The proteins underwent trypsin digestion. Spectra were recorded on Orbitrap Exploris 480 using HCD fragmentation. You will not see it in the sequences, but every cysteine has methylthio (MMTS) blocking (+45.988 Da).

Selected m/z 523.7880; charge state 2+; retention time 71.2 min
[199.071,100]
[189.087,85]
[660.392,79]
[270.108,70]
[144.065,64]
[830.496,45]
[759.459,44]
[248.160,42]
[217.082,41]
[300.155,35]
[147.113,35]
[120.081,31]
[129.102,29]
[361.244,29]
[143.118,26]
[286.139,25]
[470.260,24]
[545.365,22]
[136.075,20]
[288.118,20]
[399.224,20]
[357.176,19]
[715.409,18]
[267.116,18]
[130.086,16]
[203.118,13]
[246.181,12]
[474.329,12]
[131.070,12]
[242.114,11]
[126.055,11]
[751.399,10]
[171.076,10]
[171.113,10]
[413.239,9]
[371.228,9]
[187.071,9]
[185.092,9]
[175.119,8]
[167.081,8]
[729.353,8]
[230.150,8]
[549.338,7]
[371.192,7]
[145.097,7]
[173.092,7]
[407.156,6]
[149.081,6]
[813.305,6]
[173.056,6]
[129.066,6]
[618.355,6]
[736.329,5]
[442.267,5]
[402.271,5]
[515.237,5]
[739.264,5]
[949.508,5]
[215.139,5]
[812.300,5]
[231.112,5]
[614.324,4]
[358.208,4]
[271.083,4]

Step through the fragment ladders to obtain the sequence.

The precursor is at m/z 523.7880, its charge is 2+, and its neutral mass is 1045.561 Da.

y series, C-terminal end first, starting from the mass of water plus a proton (19.018):
y1 147.113: +128.095 = K
y2 248.160: +101.047 = T
y3 361.244: +113.084 = L/I
y4 474.329: +113.085 = L/I
y5 545.365: +71.036 = A
y6 660.392: +115.027 = D
y7 759.459: +99.067 = V
y8 830.496: +71.037 = A
MH+ exceeds the last y ion by 216.07, corresponding to a gap that could be D + T, or E + S

b ions: N-terminus first, starting mass one proton (1.007):
b2 217.082: +216.075 = a gap that could be D + T, or E + S
b3 288.118: +71.036 = A

Reading, N- to C-terminus: <216.075>AVDALLTK (unresolved stretches are given as masses). Read L as L or I.

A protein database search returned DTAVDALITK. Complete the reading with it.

- DT: calculated 216.075, observed 216.075
Its calculated mass is 1045.566 Da, and the precursor gives 1045.561.

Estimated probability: 99%
Assignments:
ion	m/z
y1-H2O	129.102
y1-NH3	130.086
internal-AV-CO	143.118
internal-TA-CO	145.097
y1	147.113
internal-AV	171.113
internal-TA	173.092
internal-DA	187.071
a2	189.087
b2-H2O	199.071
internal-IT	215.139
b2	217.082
y2-H2O	230.150
y2	248.160
b3-H2O	270.108
internal-AVD	286.139
b3	288.118
internal-DAL	300.155
internal-AVDA	357.176
y3	361.244
y7-H2O²⁺	371.228
internal-VDAL	399.224
internal-DALI	413.239
y4	474.329
y5	545.365
y6	660.392
y7	759.459
y8	830.496